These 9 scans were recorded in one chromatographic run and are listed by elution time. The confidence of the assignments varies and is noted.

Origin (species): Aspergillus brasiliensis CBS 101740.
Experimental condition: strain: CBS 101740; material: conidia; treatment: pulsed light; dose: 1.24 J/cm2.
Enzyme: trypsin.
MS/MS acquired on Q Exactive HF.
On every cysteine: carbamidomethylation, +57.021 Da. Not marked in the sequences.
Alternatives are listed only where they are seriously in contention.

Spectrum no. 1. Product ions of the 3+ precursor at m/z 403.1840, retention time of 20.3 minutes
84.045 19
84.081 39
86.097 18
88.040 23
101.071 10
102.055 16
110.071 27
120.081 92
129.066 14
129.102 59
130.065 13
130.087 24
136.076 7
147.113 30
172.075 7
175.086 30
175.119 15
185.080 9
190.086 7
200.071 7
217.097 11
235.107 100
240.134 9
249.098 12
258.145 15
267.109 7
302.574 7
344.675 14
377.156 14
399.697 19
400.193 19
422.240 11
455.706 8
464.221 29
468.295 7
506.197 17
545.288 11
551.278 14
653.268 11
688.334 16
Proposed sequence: DFEQHEFQK, probability 98%
Chemical formula: C54H74N14O18
Matched intensity: 73%
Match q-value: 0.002
Peaks accounted for: 84.045 (immonium E-H2O); 84.081 (immonium K-NH3); 88.040 (a1); 101.071 (immonium Q); 102.055 (immonium E); 110.071 (immonium H); 120.081 (immonium F); 129.102 (y1-H2O); 130.087 (y1-NH3); 147.113 (y1); 235.107 (a2); 249.098 (int HE-H2O); 258.145 (y2-NH3); 267.109 (int HE); 344.675 (y5++); 399.697 (y6-H2O++); 400.193 (y6-NH3++); 422.240 (y3); 464.221 (y7-H2O++); 551.278 (y4); 688.334 (y5)

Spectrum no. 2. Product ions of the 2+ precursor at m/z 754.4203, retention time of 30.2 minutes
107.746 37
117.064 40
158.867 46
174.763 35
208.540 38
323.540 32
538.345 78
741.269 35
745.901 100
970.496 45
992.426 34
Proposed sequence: RQLNLTEDHLLR, probability 60% / anything else, probability 40%
Peaks accounted for: 538.345 (y4); 745.901 (p-NH3++); 970.496 (b8)

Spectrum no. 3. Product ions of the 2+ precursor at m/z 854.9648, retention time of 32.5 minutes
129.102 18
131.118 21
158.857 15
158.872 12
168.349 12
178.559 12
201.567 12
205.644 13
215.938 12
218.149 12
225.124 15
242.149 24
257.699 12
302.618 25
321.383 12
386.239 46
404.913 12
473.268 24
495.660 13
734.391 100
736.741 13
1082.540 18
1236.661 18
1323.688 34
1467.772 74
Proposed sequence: LQPSLDREPSISPAAK, probability 90%
Chemical formula: C74H125N21O25
Matched intensity: 63%
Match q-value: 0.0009
Peaks accounted for: 129.102 (y1-H2O); 218.149 (y2); 225.124 (b2-NH3); 242.149 (b2); 386.239 (y4); 473.268 (y5); 734.391 (y14++); 1236.661 (b11); 1323.688 (b12); 1467.772 (y14)

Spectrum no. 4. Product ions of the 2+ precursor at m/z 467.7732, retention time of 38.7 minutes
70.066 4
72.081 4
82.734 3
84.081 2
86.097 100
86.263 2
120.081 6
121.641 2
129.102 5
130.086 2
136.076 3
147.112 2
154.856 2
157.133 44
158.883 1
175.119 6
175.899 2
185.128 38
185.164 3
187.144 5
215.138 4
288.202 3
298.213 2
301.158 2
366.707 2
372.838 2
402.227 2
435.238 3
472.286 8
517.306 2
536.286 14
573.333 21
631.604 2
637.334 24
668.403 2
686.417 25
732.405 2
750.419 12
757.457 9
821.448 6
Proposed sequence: LALTTM[Oxidation]LR, probability 99%
Chemical formula: C40H75N11O12S
Matched intensity: 86%
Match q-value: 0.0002
Peaks accounted for: 86.097 (immonium L/I); 157.133 (a2); 175.119 (y1); 185.128 (b2); 187.144 (int LT-CO); 215.138 (int LT); 288.202 (y2); 298.213 (b3); 366.707 (y6-H2O++); 402.227 (y7-H2O++); 435.238 (y3); 472.286 (y4-CH4SO); 536.286 (y4); 573.333 (y5-CH4SO); 637.334 (y5); 686.417 (y6-CH4SO); 732.405 (y6-H2O); 750.419 (y6); 757.457 (y7-CH4SO); 821.448 (y7)

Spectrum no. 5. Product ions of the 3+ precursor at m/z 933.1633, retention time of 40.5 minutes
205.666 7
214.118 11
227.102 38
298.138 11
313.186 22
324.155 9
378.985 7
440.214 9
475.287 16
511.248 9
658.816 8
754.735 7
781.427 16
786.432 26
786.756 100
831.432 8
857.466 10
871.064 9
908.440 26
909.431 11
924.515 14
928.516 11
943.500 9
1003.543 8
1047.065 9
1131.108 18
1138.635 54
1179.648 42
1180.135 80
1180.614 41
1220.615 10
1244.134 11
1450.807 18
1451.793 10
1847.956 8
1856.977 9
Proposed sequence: AAAPEPPASSAPATQPSKPLAAPVDVASAK, probability 90%
Chemical formula: C123H201N33O41
Matched intensity: 45%
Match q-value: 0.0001
Peaks accounted for: 214.118 (b3); 298.138 (int APE); 313.186 (int PSK); 324.155 (int PEP); 440.214 (b5); 475.287 (y5); 511.248 (int PPASSA); 781.427 (y16-NH3++); 786.432 (y8); 857.466 (y9); 924.515 (y19++); 928.516 (y10); 1003.543 (y21++); 1047.065 (y22++); 1131.108 (y24++); 1138.635 (y12); 1179.648 (y25++); 1244.134 (y26++); 1450.807 (y15)

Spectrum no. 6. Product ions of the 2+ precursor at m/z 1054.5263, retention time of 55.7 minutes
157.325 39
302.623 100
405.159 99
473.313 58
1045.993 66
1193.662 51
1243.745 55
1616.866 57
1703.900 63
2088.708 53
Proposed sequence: CPFSSNGDTITLLNDKGLR, probability 60% / anything else, probability 40%
Peaks accounted for: 405.159 (b3); 473.313 (y4); 1243.745 (y11); 1616.866 (y15); 1703.900 (y16)

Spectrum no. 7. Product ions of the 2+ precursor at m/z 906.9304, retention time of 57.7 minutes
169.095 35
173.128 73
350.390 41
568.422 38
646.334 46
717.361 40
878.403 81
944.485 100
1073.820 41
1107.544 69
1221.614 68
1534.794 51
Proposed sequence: SLFDENYNLANTQQR, probability 90%
Chemical formula: C77H117N23O28
Matched intensity: 58%
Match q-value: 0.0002
Peaks accounted for: 173.128 (a2); 646.334 (y5); 717.361 (y6); 944.485 (y8); 1107.544 (y9); 1221.614 (y10)

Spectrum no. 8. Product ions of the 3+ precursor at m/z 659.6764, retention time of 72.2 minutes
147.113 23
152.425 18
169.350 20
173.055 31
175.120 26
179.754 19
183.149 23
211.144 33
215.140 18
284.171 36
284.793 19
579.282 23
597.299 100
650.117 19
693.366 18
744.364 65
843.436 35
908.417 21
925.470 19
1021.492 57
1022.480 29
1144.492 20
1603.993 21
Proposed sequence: IPIYFSQGDLVFPTDHK, probability 90%
Chemical formula: C94H137N21O26
Matched intensity: 61%
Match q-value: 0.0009
Peaks accounted for: 147.113 (y1); 173.055 (int GD); 183.149 (a2); 211.144 (b2); 284.171 (y2); 579.282 (y5-H2O); 597.299 (y5); 744.364 (y6); 843.436 (y7); 1021.492 (b9)

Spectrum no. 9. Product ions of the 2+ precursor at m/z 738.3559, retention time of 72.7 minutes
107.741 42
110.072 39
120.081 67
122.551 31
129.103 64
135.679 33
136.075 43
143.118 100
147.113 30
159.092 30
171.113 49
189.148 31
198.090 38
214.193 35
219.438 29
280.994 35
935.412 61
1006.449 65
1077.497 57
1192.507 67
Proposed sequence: GLLDAACDLAEAEK, probability 90%
Chemical formula: C61H102N16O24S
Matched intensity: 52%
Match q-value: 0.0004
Peaks accounted for: 129.103 (y1-H2O); 143.118 (a2); 147.113 (y1); 171.113 (b2); 935.412 (y8); 1006.449 (y9); 1077.497 (y10); 1192.507 (y11)